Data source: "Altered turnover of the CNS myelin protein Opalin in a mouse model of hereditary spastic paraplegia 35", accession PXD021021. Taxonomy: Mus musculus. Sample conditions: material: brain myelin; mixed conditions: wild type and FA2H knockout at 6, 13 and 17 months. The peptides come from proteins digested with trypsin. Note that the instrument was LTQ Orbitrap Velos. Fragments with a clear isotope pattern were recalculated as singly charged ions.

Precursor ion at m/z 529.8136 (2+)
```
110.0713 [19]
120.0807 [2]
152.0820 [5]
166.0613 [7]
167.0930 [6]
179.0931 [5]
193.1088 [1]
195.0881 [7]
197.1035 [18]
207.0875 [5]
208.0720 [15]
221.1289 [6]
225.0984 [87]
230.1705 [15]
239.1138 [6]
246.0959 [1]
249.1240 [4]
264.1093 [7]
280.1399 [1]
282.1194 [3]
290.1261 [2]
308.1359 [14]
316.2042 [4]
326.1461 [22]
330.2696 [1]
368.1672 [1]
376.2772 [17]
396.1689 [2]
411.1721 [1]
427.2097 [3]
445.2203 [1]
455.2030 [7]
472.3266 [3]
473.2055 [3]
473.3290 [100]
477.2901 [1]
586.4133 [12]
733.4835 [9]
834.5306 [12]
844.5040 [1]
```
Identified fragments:
376.28,y1
473.33,y2
586.41,y3
733.48,y4
834.53,y5
225.10,b2
326.15,b3
477.29,y6-H2O²⁺
207.09,b2-H2O
308.14,b3-H2O
455.20,b4-H2O
197.10,a2
221.13,int(TF-CO)
239.11,int(HT)
249.12,int(TF)
110.07,Imm-H
120.08,Imm-F
230.17,whole tag
Match: SHTFLPK(+229.16) (99%)
Modified residues: a TMT 6/10/11-plex tag on K7
Molecular formula: C47[13C]4H80N11[15N]O12
Precursor error: +0.3 ppm
Intensity explained: 81%
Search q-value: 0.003
Taxon: Mus musculus
Precursor neutral mass: 1057.613 Da